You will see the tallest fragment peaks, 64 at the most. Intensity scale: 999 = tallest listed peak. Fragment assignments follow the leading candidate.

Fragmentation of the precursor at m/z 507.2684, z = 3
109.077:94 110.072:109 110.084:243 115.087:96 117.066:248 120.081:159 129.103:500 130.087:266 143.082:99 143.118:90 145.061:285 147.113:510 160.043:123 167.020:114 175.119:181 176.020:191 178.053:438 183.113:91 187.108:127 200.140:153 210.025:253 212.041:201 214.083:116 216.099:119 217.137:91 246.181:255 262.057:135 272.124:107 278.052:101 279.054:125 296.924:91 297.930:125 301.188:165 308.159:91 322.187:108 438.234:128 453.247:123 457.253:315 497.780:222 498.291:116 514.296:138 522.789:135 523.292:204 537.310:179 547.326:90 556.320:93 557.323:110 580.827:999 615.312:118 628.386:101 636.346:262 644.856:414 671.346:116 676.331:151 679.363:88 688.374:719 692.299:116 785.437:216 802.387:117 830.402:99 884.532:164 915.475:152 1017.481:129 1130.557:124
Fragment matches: {"147.113": "y(1)", "246.181": "y(2)", "547.326": "y(5)", "537.310": "y(9)++", "580.827": "y(10)++", "644.856": "y(11)++", "688.374": "y(12)++", "145.061": "b(2)", "129.103": "y(1)-H2O", "130.087": "y(1)-NH3", "636.346": "y(11)-NH3++", "679.363": "y(12)-H2O++", "214.083": "b(3)-H2O", "117.066": "a(2)"}
Interpretation: GSSQSLRQEGMIVK
Conf.: 0.99
Modified residues: none
Formula: C62H110N20O22S
Theoretical neutral mass: 1518.7824 Da
Mass error: +0.6 ppm
Intensity explained: 41%
Backbone bonds with an ion: 7 of 13
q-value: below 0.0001
Protein: Adenosylhomocysteinase (ahcY, Q9I685)
Protein's organism: Pseudomonas aeruginosa
Order not shown by the fragments: G1-S2, L6-E9, G10-I12

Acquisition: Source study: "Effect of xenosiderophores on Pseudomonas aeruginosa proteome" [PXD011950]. The specimen is from Pseudomonas aeruginosa PAO1. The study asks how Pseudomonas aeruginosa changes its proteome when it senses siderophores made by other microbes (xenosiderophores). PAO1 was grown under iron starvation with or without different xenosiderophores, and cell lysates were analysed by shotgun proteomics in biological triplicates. Cells lysed by sonication; protein precipitated with ammonium acetate in methanol, reduced, alkylated and digested with trypsin; nanoLC-MS/MS on an EASY-nLC 1000 with a Q Exactive Plus, label-free shotgun proteomics. Recorded for this sample: strain: PAO1; material: cell lysate; medium: iron-starvation medium. Proteins were digested with trypsin.